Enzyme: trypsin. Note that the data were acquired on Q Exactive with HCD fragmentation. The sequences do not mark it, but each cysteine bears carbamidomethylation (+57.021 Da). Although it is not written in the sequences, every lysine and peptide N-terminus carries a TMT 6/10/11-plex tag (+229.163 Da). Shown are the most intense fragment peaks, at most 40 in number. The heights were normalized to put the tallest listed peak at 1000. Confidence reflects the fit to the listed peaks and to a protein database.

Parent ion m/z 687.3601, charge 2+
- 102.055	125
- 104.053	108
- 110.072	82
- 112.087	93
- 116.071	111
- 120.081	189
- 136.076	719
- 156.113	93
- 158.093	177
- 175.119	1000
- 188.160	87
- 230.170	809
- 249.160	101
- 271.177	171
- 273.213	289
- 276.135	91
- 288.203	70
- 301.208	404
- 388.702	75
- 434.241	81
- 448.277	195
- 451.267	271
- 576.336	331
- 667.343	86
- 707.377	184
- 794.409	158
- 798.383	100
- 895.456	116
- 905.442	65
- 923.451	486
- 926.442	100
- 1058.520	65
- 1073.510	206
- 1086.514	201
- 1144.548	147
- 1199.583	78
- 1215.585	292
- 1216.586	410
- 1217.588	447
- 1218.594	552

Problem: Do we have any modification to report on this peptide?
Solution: No.

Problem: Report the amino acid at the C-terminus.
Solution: It is arginine (R).

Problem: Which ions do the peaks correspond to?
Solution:
ion	m/z
immonium E	102.06
immonium M	104.05
immonium R-NH3	112.09
immonium F	120.08
immonium Y	136.08
y1-NH3	158.09
y1	175.12
whole tag	230.17
y2-NH3	271.18
a1	273.21
internal FQ	276.14
y2	288.20
b1	301.21
y3-NH3	434.24
b2	448.28
y3	451.27
b3	576.34
y5	667.34
b4	707.38
b5	794.41
y6	798.38
a6	895.46
b6-H2O	905.44
b6	923.45
y7	926.44
a7	1058.52
y8	1073.51
b7	1086.51

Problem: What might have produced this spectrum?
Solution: AFQMSEYLR (almost certain, 99%)

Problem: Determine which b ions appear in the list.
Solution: b1, b2, b3, b4, b5, b6 and b7.

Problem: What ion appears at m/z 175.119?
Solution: That's y1 at m/z 175.119, in other words the last residue (R), charge 1+.

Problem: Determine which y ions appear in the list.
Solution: y1, y2, y3, y5, y6, y7 and y8.